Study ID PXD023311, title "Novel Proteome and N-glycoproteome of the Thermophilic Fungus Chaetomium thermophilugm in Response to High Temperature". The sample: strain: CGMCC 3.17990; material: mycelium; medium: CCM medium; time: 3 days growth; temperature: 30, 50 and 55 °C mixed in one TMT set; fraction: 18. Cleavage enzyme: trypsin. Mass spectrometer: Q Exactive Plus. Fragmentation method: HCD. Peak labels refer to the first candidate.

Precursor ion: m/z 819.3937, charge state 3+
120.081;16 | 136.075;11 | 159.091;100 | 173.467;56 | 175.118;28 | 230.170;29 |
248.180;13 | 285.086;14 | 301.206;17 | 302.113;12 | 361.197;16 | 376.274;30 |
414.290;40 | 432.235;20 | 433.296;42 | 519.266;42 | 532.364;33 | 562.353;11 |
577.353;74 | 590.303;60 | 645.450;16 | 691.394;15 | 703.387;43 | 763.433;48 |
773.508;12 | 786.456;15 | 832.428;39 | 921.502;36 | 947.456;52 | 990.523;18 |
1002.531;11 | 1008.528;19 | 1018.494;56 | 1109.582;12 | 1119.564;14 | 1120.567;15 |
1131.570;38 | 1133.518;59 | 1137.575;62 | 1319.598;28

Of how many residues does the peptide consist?
A total of 19 residues.

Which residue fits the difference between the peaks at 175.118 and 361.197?
They sit 186.079 apart, and that matches tryptophan (W) (residue mass 186.079).

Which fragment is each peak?
175.12 y1 +R, 361.20 y2 +W, 432.24 y3 +A, 519.27 y4 +S, 590.30 y5 +A, 703.39 y6 +I, 832.43 y7 +E, 947.46 y8 +D, 1018.49 y9 +A, 1133.52 y10 +D, 1319.60 y11 +W, 301.21 b1 +[+229.1629]-A, 414.29 b2 +L, 577.35 b3 +Y, 763.43 b4 +W, 921.50 b6 +GT, 1008.53 b7 +S, 1137.58 b8 +E, 990.52 b7-H2O, 1119.56 b8-H2O, 1109.58 a8, 302.11 internal-WD, 136.08 Y immonium, 159.09 W immonium, 230.17 intact tag, 1120.57 b8-H2O M+1

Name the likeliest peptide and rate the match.
[+229.1629]-ALYWGTSEWDADEIASAWR
Estimated probability: 99%